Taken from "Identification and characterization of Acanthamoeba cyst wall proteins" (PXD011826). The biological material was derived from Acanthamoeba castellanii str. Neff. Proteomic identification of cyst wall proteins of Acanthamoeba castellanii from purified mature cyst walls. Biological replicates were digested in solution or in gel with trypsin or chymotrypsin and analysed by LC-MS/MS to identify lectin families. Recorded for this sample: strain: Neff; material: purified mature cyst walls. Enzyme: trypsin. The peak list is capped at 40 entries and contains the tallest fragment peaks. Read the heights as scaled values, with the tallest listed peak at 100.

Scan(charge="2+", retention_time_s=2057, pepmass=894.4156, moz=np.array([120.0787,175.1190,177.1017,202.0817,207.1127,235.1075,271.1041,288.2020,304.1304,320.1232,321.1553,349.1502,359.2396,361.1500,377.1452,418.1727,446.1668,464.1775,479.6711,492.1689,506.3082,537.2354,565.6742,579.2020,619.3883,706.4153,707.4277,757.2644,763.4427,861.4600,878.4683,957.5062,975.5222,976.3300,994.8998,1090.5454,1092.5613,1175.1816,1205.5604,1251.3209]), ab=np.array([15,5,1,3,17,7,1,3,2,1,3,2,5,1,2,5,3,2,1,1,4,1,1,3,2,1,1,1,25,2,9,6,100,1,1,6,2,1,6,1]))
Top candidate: SFSGGFDDPN[+0.9840]GSLFAIR
ID confidence: 0.99
Modifications: deamidation on N10
Molecular formula: C80H114N20O27
Intensity explained: 88%
Bonds covered: 12 of 16
From protein: Uncharacterized protein (ACA1_355590, L8H6T5)
Protein's organism: Acanthamoeba castellanii
Neutral mass: 1786.817 Da
Stretches of unproven order: S1-F2, S3-F6
Matched peaks: {"175.1190": "y_1", "288.2020": "y_2", "359.2396": "y_3", "506.3082": "y_4", "619.3883": "y_5", "706.4153": "y_6", "763.4427": "y_7", "878.4683": "y_8", "975.5222": "y_9", "1090.5454": "y_10", "1205.5604": "y_11", "235.1075": "b_2", "957.5062": "y_9-H2O", "304.1304": "b_3-H2O", "361.1500": "b_4-H2O", "418.1727": "b_5-H2O", "207.1127": "a_2", "202.0817": "internal SGG", "320.1232": "internal GFD", "349.1502": "internal FSGG", "377.1452": "internal GGFD", "120.0787": "immonium F"}